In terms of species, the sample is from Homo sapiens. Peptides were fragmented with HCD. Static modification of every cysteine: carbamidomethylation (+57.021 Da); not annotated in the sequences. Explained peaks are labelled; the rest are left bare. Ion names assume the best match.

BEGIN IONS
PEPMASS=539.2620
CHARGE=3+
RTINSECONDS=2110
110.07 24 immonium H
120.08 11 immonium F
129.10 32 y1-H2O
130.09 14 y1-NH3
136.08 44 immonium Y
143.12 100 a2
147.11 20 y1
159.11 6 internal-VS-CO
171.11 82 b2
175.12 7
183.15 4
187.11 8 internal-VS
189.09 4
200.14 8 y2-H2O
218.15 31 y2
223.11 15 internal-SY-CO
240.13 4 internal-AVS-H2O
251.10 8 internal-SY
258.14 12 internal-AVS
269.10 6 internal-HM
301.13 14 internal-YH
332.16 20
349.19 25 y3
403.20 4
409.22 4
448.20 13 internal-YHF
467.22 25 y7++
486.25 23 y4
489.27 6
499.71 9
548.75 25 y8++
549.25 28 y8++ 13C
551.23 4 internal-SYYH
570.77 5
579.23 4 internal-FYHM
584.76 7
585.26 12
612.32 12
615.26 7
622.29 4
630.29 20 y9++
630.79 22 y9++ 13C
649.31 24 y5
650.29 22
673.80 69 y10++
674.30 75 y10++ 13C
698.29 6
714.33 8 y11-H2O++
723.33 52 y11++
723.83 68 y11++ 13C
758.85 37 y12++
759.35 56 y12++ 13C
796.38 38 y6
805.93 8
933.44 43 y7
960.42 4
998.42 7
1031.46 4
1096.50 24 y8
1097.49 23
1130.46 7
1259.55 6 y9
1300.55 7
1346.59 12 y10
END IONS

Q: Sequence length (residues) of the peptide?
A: Its length is 13 residues.

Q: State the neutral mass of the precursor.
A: 1614.764 Da, obtained as 3 × (m/z − 1.00728).

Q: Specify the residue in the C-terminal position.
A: Lysine, written K.

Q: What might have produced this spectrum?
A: VAVSYYHFYHMAK
Posterior probability: 99%

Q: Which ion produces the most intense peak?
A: It is a2 at m/z 143.12: the first 2 residues (VA), charge 1+, minus CO.